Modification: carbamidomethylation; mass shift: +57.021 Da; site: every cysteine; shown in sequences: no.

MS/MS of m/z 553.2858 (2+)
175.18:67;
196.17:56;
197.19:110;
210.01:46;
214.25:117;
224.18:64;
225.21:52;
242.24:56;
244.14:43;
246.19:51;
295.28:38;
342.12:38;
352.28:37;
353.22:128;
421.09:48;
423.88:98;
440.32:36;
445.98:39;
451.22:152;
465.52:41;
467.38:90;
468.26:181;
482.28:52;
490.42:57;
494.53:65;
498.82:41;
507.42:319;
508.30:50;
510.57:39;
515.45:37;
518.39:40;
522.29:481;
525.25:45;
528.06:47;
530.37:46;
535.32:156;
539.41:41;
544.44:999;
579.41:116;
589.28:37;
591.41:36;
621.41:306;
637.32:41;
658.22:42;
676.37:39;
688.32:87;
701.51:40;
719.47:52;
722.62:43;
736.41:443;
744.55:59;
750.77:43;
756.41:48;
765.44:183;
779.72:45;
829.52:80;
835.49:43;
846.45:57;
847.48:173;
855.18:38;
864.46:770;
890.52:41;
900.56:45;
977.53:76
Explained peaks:
175.18	y(1) +R
451.22	y(3) +FE
522.29	y(4) +A
621.41	y(5) +V
736.41	y(6) +D
864.46	y(7) +Q
977.53	y(8) +I
242.24	b(2) +QI
719.47	y(6)-NH3
846.45	y(7)-H2O
847.48	y(7)-NH3
423.88	y(7)-H2O++
224.18	b(2)-H2O
352.28	b(3)-H2O
353.22	b(3)-NH3
467.38	b(4)-H2O
468.26	b(4)-NH3
637.32	b(6)-H2O
214.25	a(2)
544.44	p-H2O++
Peptide call: QIQDVAFER
Posterior probability: 0.99
Modified residues: none
Monoisotopic mass: 1104.5564 Da
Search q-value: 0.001

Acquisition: The sample: run type: fraction series; organism: Candidatus Nanohaloarchaeum antarcticus with Halorubrum lacusprofundi (enrichment co-culture); material: cells (whole cell protein extract); extract: SDS-PAGE gel slice, in-gel trypsin digest; fraction: gel slice 175-315 kDa. The sample was digested using trypsin. Acquired on Orbitrap Fusion Lumos. Expect fragment mass errors of up to 0.5 m/z.